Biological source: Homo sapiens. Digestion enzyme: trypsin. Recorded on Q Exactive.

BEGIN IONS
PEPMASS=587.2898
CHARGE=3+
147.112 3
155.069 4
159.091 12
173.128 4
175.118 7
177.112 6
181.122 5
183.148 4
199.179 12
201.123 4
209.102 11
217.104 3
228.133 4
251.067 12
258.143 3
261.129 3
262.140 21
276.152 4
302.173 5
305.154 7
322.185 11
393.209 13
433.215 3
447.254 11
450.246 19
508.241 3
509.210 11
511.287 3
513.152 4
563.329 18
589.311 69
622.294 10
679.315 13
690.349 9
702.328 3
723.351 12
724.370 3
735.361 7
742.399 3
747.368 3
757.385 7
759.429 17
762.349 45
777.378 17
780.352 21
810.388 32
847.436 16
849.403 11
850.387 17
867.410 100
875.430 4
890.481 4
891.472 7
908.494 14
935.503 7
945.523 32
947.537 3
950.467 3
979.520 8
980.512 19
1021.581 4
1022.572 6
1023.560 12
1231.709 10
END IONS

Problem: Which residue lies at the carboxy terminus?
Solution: F, that is, phenylalanine.

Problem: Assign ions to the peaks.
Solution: 322.185 -> y2 +RF; 450.246 -> y3 +Q; 563.329 -> y4 +L; 723.351 -> y5 +C(+57.02); 810.388 -> y6 +S; 867.410 -> y7 +G; 980.512 -> y8 +L; 209.102 -> b2 +AH; 509.210 -> b5 +GQD; 622.294 -> b6 +L; 679.315 -> b7 +G; 780.352 -> b8 +T; 950.467 -> b10 +LG; 433.215 -> y3-NH3; 849.403 -> y7-H2O; 850.387 -> y7-NH3; 762.349 -> b8-H2O; 875.430 -> b9-H2O; 258.143 -> int(LGS)

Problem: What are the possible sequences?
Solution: AHGQDLGTLGSC(+57.02)LQRF
Reliability: 99%

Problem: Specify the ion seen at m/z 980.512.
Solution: What appears at m/z 980.512 is y8, namely the last 8 residues (LGSCLQRF), charge 1+.

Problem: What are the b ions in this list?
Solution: b2, b5, b6, b7, b8 and b10.

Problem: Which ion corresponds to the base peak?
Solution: What appears at m/z 867.410 is y7, namely the last 7 residues (GSCLQRF), charge 1+.

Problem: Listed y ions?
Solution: y2, y3, y4, y5, y6, y7 and y8.